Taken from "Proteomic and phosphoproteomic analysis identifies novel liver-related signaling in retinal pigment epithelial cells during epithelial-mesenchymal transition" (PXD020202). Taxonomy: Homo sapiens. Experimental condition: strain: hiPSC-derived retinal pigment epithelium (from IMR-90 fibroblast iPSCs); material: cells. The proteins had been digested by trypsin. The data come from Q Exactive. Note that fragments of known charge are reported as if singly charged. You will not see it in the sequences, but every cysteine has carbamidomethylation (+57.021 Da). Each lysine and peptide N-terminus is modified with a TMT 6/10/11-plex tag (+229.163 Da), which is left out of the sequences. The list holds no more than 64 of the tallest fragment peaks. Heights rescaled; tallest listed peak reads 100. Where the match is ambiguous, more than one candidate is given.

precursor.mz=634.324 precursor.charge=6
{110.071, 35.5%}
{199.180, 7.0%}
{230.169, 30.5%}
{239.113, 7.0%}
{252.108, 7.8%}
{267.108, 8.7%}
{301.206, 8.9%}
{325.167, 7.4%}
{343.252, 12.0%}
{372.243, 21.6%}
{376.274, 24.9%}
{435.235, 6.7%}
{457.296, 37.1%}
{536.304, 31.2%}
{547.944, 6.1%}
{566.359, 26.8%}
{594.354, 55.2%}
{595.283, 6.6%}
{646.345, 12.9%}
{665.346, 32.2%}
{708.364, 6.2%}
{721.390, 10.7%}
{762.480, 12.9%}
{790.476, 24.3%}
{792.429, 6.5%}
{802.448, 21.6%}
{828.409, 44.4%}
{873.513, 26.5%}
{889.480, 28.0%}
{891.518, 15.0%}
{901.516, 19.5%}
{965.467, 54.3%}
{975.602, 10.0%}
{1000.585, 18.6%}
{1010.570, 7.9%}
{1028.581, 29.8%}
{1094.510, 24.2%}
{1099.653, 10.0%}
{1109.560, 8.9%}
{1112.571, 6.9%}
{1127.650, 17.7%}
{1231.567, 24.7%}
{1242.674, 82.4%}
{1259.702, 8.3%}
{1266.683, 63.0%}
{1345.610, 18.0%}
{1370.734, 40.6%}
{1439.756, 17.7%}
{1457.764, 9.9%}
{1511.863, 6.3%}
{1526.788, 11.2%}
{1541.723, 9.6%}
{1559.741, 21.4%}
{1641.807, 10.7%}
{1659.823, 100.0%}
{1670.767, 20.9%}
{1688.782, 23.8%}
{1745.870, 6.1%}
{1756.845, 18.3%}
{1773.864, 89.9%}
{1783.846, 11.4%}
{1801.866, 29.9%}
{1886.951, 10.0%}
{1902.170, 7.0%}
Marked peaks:
1659.823	b13
1773.864	b14
1242.674	b9
594.354	b3
965.467	y5
828.409	y4
1370.734	b10
457.296	b2
110.071	imm(H)
665.346	y3
536.304	y2
230.169	cleaved tag
1801.866	y12
1028.581	b7
566.359	a3
873.513	b6-18
376.274	y1
1231.567	y7
790.476	b5
1094.510	y6
1688.782	y11
1559.741	y10
1670.767	y11-18
1000.585	a7
1756.845	b14-17
1345.610	y8
1439.756	b11-18
1127.650	b8
891.518	b6
762.480	a5
343.252	b1
1783.846	y12-18
1526.788	b12-18
1641.807	b13-18
1099.653	a8
1886.951	b15
1457.764	b11
1541.723	y10-18
267.108	HE internal
1010.570	b7-18
252.108	NH internal
239.113	TH internal
1112.571	b18-18^2+
435.235	HPVT internal
1745.870	a14
ID: LNHPVTHVDQSSDNIIIETLNHEHYECK
Confidence in the match: high, 99%
PTMs: only the fixed ones
Calculated monoisotopic mass: 3799.8994 Da
Cleavages seen: 24 of 27
Observed mass: 3799.900 Da